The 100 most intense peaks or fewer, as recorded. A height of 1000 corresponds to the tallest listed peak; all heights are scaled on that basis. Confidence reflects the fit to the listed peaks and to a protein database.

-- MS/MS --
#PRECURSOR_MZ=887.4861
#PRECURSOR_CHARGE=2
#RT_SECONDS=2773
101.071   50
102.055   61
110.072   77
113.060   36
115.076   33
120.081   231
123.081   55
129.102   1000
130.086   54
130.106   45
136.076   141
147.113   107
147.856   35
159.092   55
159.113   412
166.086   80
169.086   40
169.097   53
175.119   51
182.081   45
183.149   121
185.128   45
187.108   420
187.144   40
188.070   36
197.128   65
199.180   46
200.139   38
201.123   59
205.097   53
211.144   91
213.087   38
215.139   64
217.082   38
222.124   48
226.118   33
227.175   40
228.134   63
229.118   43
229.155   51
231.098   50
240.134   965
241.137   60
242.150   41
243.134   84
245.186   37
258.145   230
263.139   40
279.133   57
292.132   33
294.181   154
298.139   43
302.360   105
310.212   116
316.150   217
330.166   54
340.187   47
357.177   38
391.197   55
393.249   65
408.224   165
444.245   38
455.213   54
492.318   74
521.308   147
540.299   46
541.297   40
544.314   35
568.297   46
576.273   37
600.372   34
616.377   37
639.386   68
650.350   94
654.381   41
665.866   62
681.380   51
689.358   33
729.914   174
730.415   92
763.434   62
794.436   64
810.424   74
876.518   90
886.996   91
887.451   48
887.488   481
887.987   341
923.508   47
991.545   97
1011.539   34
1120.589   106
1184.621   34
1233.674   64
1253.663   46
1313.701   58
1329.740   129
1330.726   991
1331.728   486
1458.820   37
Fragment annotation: {"147.11": "y1", "294.18": "y2", "408.22": "y3", "521.31": "y4", "650.35": "y5", "763.43": "y6", "876.52": "y7", "991.55": "y8", "1120.59": "y9", "1233.67": "y10", "1330.73": "y11", "665.87": "y11 2+", "1458.82": "y12", "729.91": "y12 2+", "794.44": "y13 2+", "187.11": "b2", "316.15": "b3", "444.25": "b4", "654.38": "b6", "1011.54": "b9", "1253.66": "b11", "129.10": "y1-H2O", "130.09": "y1-NH3", "391.20": "y3-NH3", "1313.70": "y11-NH3", "169.10": "b2-H2O", "298.14": "b3-H2O", "159.11": "a2", "887.49": "p 2+", "183.15": "internal-PI-CO", "199.18": "internal-LL-CO", "200.14": "internal-LN-CO", "201.12": "internal-VE-CO", "211.14": "internal-PI", "215.14": "internal-IQ(+0.98)-CO", "227.18": "internal-LL", "228.13": "internal-LN", "229.12": "internal-VE", "240.13": "internal-EK-H2O", "243.13": "internal-IQ(+0.98)", "258.15": "internal-EK", "340.19": "internal-PIQ(+0.98)", "357.18": "internal-ELN", "455.21": "internal-PIQ(+0.98)D", "568.30": "internal-PIQ(+0.98)DL", "681.38": "internal-PIQ(+0.98)DLL", "102.06": "E immonium", "120.08": "F immonium", "130.11": "y1-H2O 13C", "241.14": "internal-EK-H2O 13C", "730.42": "y12 2+ 13C", "887.99": "p 2+ 13C", "1331.73": "y11 13C"}
Peptide: SVEKPIQ(+0.98)DLLELNFK
How sure: almost certain
Next best: none
PTMs: deamidation on Q7 | Molecular formula: C81H132N18O26 | Matched intensity: 77% | Bonds covered: 13 of 14 | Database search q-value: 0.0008 | Precursor neutral mass: 1772.958 Da | Order taken from the database: S1-V2

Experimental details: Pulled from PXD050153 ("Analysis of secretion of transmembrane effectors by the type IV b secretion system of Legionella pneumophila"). The sample material stems from Legionella pneumophila. enzyme=trypsin. MS2 spectra: HCD, acquired on Q Exactive.